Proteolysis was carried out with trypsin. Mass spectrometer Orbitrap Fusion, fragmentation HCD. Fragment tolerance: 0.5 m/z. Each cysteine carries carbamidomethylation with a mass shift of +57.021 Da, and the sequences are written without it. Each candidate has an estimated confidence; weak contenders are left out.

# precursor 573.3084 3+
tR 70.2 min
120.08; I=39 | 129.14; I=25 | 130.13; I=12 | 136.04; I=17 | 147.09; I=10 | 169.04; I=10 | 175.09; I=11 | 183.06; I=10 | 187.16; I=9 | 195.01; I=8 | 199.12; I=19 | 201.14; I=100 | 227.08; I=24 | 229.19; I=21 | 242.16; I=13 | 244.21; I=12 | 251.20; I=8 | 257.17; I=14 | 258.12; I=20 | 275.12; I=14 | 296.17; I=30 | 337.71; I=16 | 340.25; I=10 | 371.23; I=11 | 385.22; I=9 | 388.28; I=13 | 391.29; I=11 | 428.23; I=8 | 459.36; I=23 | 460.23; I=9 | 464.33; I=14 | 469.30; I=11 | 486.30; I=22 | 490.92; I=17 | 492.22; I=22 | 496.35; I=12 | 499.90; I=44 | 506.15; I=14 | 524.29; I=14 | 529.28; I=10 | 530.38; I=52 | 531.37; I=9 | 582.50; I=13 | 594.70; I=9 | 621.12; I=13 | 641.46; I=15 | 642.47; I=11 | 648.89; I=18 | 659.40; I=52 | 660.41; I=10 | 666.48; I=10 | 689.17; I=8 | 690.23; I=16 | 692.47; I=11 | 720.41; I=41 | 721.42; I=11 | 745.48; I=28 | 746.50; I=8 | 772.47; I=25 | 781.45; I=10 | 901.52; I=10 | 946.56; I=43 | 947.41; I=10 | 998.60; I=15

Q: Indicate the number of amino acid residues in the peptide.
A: A total of 16 residues.

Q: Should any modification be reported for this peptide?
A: No, none.

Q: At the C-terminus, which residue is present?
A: Lysine, i.e. K.

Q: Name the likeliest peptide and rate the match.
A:
* DLTGHPVPEIEAALQK	confident, 99%

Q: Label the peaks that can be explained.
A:
y_1-H2O 129.14
y_1 147.09
a_2 201.14
b_2 229.19
y_2-H2O 257.17
y_2 275.12
y_3-NH3 371.23
y_3 388.28
y_4 459.36
y_4 13C 460.23
y_9^2 499.90
b_5 524.29
y_5 530.38
y_5 13C 531.37
y_6-H2O 641.46
y_6 659.40
y_6 13C 660.41
b_7 720.41
b_7 13C 721.42
y_14^2 745.48
y_7 772.47
y_8 901.52
b_9 946.56
b_9 13C 947.41
y_9 998.60